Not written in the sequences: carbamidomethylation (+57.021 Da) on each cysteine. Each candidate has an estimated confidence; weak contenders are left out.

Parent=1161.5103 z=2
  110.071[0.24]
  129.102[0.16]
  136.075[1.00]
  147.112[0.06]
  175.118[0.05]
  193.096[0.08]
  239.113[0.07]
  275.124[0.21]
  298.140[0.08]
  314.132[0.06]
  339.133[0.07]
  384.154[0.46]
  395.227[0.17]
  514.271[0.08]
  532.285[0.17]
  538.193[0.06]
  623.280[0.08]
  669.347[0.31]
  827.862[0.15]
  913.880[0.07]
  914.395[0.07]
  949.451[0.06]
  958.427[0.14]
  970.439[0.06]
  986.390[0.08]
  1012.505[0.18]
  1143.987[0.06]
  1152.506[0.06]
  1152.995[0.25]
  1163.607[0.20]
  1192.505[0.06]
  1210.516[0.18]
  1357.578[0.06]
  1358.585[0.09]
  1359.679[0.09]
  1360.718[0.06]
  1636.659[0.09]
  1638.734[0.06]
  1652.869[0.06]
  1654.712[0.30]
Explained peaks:
* 147.112 = y1 +K
* 395.227 = y3 +TF
* 532.285 = y4 +H
* 669.347 = y5 +H
* 958.427 = y8 +SSD
* 1210.516 = y10 +HD
* 1357.578 = y11 +F
* 1654.712 = y14 +PAE
* 827.862 = y14++
* 384.154 = b3 +GYY
* 129.102 = y1-H2O
* 514.271 = y4-H2O
* 1192.505 = y10-H2O
* 1636.659 = b15-NH3
* 193.096 = a2
* 1152.506 = precursor-H2O++
* 1152.995 = precursor-NH3++
* 239.113 = internal-HT
* 275.124 = internal-HH
* 298.140 = internal-PAE
* 110.071 = immonium H
* 136.075 = immonium Y
* 1358.585 = y11 isotope
Top hit: GYYLGNPAEFHDSSDHHTFK
Chance of being right: 0.90
Calculated monoisotopic mass: 2321.0138 Da; Share of listed intensity explained: 77%; Cleavages seen: 9 of 19; Protein match: Reticulocalbin-1 (RCN1, Q15293)

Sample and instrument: The sample was sourced from Homo sapiens. Sample conditions: run type: fraction series; strain: HCCLM3; material: cells; health: hepatocellular carcinoma; method: Q Exactive, data-dependent LC-MS/MS. Fragmentation method: HCD.